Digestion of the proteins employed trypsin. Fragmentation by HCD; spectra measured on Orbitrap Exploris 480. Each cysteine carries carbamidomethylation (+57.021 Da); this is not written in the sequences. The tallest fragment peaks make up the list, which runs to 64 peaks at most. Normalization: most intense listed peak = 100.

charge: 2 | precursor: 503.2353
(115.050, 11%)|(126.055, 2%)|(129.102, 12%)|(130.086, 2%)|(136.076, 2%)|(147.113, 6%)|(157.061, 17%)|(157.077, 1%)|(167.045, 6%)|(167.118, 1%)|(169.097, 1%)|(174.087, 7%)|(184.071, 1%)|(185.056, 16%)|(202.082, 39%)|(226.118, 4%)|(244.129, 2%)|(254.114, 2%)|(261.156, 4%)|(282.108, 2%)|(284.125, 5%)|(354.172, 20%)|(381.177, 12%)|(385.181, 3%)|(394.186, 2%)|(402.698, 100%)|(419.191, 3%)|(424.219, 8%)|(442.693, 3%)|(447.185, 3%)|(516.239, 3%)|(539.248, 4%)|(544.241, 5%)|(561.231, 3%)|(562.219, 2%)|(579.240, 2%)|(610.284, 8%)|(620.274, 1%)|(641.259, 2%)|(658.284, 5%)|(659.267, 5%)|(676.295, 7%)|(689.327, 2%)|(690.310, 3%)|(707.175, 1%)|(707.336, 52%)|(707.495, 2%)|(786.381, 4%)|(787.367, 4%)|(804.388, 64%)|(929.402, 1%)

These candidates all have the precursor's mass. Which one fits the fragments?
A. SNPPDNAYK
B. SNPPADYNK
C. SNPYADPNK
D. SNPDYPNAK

Option B, SNPPADYNK.

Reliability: firm, 99%
Peak identities: y1 = 147.113 | y2 = 261.156 | y3 = 424.219 | y4 = 539.248 | y5 = 610.284 | y6 = 707.336 | y6^2+ = 354.172 | y7 = 804.388 | y7^2+ = 402.698 | b2 = 202.082 | y1-H2O = 129.102 | y1-NH3 = 130.086 | y2-NH3 = 244.129 | y6-H2O = 689.327 | y6-NH3 = 690.310 | y7-H2O = 786.381 | y7-NH3 = 787.367 | y7-NH3^2+ = 394.186 | b2-H2O = 184.071 | b2-NH3 = 185.056 | b3-NH3 = 282.108 | a2 = 174.087 | PA internal = 169.097 | PAD internal = 284.125 | PPAD internal = 381.177 | PADY internal = 447.185 | PPADY internal = 544.241 | PADYN internal = 561.231 | PPADYN internal = 658.284 | imm. Y = 136.076